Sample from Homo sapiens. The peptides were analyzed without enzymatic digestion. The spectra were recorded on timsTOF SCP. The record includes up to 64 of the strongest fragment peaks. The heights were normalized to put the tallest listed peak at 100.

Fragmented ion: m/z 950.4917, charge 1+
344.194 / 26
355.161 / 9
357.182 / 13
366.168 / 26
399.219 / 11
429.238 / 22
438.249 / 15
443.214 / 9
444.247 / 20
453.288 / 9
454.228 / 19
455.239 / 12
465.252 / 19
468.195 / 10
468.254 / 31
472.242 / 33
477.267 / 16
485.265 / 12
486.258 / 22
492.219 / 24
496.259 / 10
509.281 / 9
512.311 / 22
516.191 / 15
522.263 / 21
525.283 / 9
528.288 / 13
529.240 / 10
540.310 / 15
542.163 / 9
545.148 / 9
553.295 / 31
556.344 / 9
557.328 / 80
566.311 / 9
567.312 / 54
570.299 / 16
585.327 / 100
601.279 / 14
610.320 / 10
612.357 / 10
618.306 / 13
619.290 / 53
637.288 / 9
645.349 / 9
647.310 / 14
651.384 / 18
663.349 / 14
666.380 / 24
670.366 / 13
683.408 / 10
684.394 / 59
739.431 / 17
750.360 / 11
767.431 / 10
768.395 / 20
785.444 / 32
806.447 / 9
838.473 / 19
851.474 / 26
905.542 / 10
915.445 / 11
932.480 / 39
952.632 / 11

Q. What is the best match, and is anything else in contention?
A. {"SLLDGVVTM[Oxidation]": 0.99}

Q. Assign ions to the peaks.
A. 366.168 [y3]; 399.219 [LLDG internal]; 429.238 [b4]; 468.254 [b5-18]; 486.258 [b5]; 522.263 [y5]; 557.328 [a6]; 567.312 [b6-18]; 585.327 [b6]; 637.288 [y6]; 666.380 [b7-18]; 684.394 [b7]; 767.431 [b8-18]; 785.444 [b8]; 932.480 [parent-18]

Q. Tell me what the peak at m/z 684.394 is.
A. Peak m/z 684.394 -> b7: the first 7 residues (SLLDGVV), charge 1+.